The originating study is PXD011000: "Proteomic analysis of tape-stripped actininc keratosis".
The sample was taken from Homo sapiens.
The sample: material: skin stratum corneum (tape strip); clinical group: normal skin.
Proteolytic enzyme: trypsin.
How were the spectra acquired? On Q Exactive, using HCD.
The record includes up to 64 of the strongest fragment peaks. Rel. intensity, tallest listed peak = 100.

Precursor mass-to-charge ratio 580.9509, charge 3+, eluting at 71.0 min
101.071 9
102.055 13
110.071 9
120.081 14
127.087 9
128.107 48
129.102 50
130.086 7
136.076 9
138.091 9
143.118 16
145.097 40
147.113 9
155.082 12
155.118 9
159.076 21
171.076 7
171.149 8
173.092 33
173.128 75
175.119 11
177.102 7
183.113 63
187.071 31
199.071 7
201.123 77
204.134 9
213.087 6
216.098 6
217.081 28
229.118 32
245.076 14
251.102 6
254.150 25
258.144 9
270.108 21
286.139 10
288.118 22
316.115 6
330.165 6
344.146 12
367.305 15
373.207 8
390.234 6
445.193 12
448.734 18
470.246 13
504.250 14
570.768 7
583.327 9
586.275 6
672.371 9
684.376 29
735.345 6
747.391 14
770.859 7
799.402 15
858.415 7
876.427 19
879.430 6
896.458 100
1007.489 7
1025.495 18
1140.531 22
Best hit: VTATDLDEPDTLH[Carbamidomethyl]TR
Conf.: 0.75
Lower-ranked matches: anything else - 0.25
Interpreted peaks:
896.458: y7
201.123: b2
173.128: a2
183.113: b2-H2O
145.097: int(TA-CO)
173.092: int(TA)
229.118: int(DL)
684.376: y5
217.081: int(TD)
254.150: b3-H2O
1140.531: y9
288.118: int(ATD)
270.108: int(ATD-H2O)
448.734: y7²⁺
1025.495: y8
799.402: y6
504.250: y8-H2O²⁺
245.076: int(DE)
470.246: y3
102.055: immonium E
344.146: int(DLD)
445.193: int(TDLD)
155.082: int(TA-H2O)
175.119: y1
583.327: y4
110.071: immonium H
373.207: b4
770.859: y13²⁺
199.071: int(TD-H2O)
1007.489: y8-H2O
570.768: y9²⁺
879.430: y7-NH3
213.087: int(PD)
330.165: int(TDL)
735.345: y12²⁺